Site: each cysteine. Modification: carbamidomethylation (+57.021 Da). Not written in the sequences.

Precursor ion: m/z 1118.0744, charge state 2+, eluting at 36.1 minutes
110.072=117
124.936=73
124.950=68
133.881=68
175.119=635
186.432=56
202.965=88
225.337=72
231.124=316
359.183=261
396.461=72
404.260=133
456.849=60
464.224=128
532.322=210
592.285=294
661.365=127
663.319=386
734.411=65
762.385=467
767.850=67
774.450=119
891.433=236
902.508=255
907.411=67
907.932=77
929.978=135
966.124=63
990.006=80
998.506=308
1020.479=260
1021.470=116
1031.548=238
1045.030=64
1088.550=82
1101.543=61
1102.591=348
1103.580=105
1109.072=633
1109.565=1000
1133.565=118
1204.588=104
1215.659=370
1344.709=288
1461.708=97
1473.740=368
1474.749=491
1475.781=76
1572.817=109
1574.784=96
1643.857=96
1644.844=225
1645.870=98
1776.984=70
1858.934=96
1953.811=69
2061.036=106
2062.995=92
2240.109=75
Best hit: [Gln->pyro-Glu]-QKHSQAVEELAEQLEQTKR
Confidence: very high
Mods: cyclisation to pyroglutamate on the N-terminus
Monoisotopic mass: 2234.1291 Da
Precursor error: +2.3 ppm
Backbone bonds with an ion: 16 of 18
Species: Homo sapiens
Precursor neutral mass: 2234.134 Da
Fragment assignments: 110.072 immonium H; 175.119 y1+; 359.183 b3-H2O+; 404.260 y3+; 464.224 b4+; 532.322 y4+; 592.285 b5+; 661.365 y5+; 663.319 b6+; 762.385 b7+; 774.450 y6+; 891.433 b8+; 902.508 y7+; 907.932 b16-NH3++; 929.978 y16++; 990.006 y17-NH3++; 998.506 y17++; 1020.479 b9+; 1031.548 y8+; 1102.591 y9+; 1109.072 prec-H2O++; 1109.565 prec-NH3++; 1133.565 b10+; 1204.588 b11+; 1215.659 y10+; 1344.709 y11+; 1461.708 b13+; 1473.740 y12+; 1474.749 y12+ iso1; 1572.817 y13+; 1574.784 b14+; 1643.857 y14+; 1858.934 y16+; 2061.036 b18+

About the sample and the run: The specimen is from Homo sapiens. The sample: strain: HUVEC; material: endothelial cell lysate immunoprecipitate; genotype: p130Cas 15F mutant overexpression; treatment: VEGF; time: 30 min; extract: p130Cas IP; method: nanoLC-MS/MS Q Exactive, label-free DDA. The proteins underwent trypsin digestion. These are HCD spectra.